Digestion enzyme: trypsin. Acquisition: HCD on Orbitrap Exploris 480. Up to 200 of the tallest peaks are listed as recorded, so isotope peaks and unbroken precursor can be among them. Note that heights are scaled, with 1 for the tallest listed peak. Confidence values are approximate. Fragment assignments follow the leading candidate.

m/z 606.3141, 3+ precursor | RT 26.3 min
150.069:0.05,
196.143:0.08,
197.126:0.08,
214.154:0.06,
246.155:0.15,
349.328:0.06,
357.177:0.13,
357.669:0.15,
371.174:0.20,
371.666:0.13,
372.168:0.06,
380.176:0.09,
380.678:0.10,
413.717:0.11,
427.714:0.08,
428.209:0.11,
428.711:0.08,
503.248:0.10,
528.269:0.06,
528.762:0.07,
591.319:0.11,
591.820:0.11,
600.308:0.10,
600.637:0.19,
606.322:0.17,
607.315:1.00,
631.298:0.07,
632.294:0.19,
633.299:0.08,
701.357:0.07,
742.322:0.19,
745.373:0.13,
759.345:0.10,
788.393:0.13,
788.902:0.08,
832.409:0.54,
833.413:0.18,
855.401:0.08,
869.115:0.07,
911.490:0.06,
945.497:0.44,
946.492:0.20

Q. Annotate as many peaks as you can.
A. 832.409 (y7), 945.497 (y8), 946.492 (y8 M+1), 371.174 (b6-H2O^2), 600.637 (precursor-NH3^3), 742.322 (b6-NH3), 632.294 (y5), 833.413 (y7 M+1), 246.155 (y2), 745.373 (y6), 371.666 (b6-NH3^2), 788.393 (y13^2), 428.209 (b7-NH3^2), 759.345 (b6), 503.248 (y4), 600.308 (precursor-H2O^3), 380.176 (b6^2), 633.299 (y5 M+1), 427.714 (b7-H2O^2), 788.902 (y13^2 M+1), 855.401 (b7-NH3), 428.711 (b7-NH3^2 M+1), 528.269 (b9-NH3^2), 372.168 (b6-NH3^2 M+1), 214.154 (a2)

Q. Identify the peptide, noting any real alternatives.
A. {"QLHNEHILSLEQEAR": "almost certain, 99%"}